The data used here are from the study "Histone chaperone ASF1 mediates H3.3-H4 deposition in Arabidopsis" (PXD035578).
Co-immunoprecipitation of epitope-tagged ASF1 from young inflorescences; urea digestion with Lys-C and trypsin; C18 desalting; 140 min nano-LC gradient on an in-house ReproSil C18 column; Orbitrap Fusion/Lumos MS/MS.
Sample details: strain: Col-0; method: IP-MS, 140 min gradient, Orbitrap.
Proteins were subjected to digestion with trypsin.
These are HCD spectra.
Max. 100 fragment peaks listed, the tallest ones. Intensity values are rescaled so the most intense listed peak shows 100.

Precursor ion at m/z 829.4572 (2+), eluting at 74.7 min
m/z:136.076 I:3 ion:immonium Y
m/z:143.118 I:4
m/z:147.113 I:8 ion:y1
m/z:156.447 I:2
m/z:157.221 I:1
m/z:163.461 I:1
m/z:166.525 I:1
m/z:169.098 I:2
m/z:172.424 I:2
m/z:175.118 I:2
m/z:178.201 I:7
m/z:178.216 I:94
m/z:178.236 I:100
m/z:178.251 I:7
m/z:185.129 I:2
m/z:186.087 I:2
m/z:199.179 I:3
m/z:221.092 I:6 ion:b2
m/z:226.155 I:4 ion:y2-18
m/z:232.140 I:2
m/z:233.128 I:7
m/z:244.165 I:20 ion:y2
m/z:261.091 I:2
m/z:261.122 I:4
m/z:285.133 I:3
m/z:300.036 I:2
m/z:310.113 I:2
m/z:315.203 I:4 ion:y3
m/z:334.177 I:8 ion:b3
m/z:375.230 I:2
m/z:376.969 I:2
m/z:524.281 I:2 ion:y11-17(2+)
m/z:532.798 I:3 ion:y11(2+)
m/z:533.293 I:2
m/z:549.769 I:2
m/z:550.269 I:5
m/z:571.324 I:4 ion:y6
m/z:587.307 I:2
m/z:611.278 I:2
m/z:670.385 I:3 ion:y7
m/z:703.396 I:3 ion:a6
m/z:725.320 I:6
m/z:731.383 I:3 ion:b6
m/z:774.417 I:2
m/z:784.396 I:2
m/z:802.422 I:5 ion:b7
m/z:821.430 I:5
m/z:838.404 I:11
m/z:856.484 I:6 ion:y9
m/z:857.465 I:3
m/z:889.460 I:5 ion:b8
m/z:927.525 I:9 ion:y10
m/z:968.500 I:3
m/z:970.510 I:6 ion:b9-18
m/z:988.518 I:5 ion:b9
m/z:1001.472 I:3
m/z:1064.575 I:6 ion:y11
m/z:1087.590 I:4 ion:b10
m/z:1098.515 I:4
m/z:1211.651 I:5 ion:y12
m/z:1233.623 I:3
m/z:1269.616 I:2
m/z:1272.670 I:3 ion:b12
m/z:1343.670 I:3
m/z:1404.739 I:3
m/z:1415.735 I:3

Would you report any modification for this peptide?
None.

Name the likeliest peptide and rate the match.
  YGLIFHASVVGQAAPK [99%]

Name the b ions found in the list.
b2, b3, b6, b7, b8, b9, b10 and b12.

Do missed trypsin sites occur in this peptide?
No missed cleavages.